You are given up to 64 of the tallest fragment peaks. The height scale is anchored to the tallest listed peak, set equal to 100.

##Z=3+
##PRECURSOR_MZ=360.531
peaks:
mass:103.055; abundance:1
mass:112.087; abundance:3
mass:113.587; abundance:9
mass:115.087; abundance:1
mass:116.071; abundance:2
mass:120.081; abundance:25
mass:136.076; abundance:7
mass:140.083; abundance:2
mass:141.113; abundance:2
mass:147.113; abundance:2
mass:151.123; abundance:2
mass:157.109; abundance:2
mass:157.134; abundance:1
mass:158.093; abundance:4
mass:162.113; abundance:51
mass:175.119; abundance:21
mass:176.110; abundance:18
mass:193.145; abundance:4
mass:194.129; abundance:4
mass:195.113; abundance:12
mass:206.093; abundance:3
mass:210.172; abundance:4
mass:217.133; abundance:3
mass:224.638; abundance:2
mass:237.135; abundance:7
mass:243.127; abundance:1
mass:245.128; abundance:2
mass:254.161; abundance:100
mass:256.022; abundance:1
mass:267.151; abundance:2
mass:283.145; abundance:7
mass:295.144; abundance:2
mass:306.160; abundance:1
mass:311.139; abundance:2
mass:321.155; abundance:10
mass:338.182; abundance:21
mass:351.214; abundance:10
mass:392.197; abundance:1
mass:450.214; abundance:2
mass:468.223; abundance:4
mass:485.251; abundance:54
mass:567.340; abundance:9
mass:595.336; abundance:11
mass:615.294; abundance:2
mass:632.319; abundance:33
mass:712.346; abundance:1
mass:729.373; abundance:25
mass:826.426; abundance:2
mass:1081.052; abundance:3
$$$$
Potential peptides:
1. RPPPFFYR 0.99
Molecular formula: C54H74N14O10; Calculated monoisotopic mass: 1078.5712 Da; Bonds covered: 6 of 7; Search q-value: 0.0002; Protein match: Y-box-binding protein 2 (Ybx2, Q9Z2C8); Location: 226-233; Species: Mus musculus; Order taken from the database: R1-P2
Annotated peaks: 254.16 = b2, 485.25 = y3, 632.32 = y4, 120.08 = imm(F), 729.37 = y5, 175.12 = y1, 338.18 = y2, 176.11 = b3 2+, 195.11 = int. PP, 595.34 = b5, 351.21 = b3, 321.16 = y2-NH3, 567.34 = a5, 136.08 = imm(Y), 237.14 = b2-NH3, 283.15 = int. FY-CO, 468.22 = y3-NH3, 158.09 = y1-NH3, 217.13 = int. PF-CO, 112.09 = imm(R-NH3), 245.13 = int. PF, 311.14 = int. FY, 295.14 = int. FF, 157.11 = y1-H2O, 224.64 = b4 2+, 615.29 = y4-NH3, 826.43 = y6, 267.15 = int. FF-CO, 712.35 = y5-NH3, 392.20 = int. PFF, 243.13 = y3 2+

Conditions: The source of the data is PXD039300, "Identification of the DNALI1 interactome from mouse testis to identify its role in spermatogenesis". Sample source (organism): Mus musculus. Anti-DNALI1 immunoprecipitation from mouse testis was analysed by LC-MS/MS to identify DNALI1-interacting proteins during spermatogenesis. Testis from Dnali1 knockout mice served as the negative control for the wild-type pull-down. Sample details: material: testis; genotype: wild type; treatment: anti-DNALI1 immunoprecipitation; extract: anti-DNALI1 immunoprecipitate; method: Orbitrap Fusion HCD DDA. Peptides were produced with trypsin as the protease. Charge deconvolution was applied to those fragments whose charge was readable.